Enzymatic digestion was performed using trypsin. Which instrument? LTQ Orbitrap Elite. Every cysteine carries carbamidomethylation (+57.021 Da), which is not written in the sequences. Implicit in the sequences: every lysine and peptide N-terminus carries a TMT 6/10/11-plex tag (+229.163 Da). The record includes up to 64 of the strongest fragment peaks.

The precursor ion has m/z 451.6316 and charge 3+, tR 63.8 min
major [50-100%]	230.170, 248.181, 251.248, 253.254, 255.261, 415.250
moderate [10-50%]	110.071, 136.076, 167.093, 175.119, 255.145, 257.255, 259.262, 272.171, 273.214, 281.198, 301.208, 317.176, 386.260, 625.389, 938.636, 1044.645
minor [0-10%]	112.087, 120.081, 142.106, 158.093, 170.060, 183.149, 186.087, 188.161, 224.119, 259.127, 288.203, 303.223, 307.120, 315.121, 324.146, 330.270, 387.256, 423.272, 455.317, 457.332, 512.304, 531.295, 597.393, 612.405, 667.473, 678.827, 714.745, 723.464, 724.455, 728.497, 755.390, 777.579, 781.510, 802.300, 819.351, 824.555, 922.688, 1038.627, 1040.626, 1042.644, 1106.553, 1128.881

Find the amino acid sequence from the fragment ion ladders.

The precursor at m/z 451.6316 with charge 3+ has a neutral mass of 1351.873 Da.

y series read C-terminus first; origin at water plus a proton (19.018):
y1 175.119: +156.101 = R
y2 272.171: +97.052 = P
y4 728.497: +456.326 = possibly K(+229.16) + V (order not shown)
y6 938.636: +210.139 = possibly L/I + P (order not shown)
From the last y ion up to MH+: 414.24 = possibly A + N, or G + Q, after taking off the terminal +229.16 (order not shown)

Take a proton (1.007) as the start and read the b series from the N-terminus:
b1 301.208: +300.201 = A with the terminal +229.16
b2 415.250: +114.042 = N
b3 512.304: +97.054 = P
b4 625.389: +113.085 = L/I
b5 724.455: +99.066 = V
MH+ less water exceeds the last b ion by 610.41, corresponding to a gap (residues unknown)

From b 724.455, y 272.171 and the neutral mass: 357.26 = K(+229.16)

ANPLVKPR matches; calculated mass 1351.871 Da. The masses do not tell L from I, so that choice is not read from the ladders.

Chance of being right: 99%
Fragment ions:
112.087	imm R-NH3
158.093	y1-NH3+
175.119	y1+
230.170	tag ion
255.145	y2-NH3+
272.171	y2+
273.214	a1+
281.198	y5+++
301.208	b1+
387.256	a2+
415.250	b2+
512.304	b3+
597.393	a4+
612.405	y3-NH3+
625.389	b4+
667.473	int(PLVK)
724.455	b5+
728.497	y4+
824.555	y5-NH3+
938.636	y6+